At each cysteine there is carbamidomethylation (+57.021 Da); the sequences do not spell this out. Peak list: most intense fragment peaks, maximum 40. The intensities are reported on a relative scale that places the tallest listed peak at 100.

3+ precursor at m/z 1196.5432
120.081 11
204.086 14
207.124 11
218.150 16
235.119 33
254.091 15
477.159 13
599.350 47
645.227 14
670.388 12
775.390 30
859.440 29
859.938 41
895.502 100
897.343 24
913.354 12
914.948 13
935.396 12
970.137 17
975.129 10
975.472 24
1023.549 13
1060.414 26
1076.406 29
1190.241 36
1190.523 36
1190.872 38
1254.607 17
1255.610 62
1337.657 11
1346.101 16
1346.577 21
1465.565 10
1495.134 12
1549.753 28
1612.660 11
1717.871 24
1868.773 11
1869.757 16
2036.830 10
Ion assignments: 218.150: y2 +AK, 599.350: y6, 670.388: y7 +A, 895.502: y9 +PQ, 1023.549: y10 +Q, 1549.753: y14, 775.390: y14++, 1717.871: y16 +PA, 859.440: y16++, 1255.610: y22++, 1869.757: b14, 935.396: b14++, 1346.577: b21++, 914.948: y17-NH3++, 477.159: b4-NH3, 897.343: b7-NH3, 1060.414: b8-NH3, 207.124: int. PH-CO, 235.119: int. PH, 120.081: F immonium, 859.938: y16++ isotope
Suggested sequence: QYDSWPHYPEYFQQPAPEYHQPQAPANVAK picked at isotope +1
Posterior probability: 85%
Alternative assignments: n/a
Molecular formula: C167H224N42O48
Calculated monoisotopic mass: 3585.6378 Da
Explained intensity: 63%
Cleavages seen: 8 of 29
Observed mass: 3586.608 Da (M+1 peak)

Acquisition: Sample organism: Homo sapiens. Tandem mass spectra were obtained by HCD.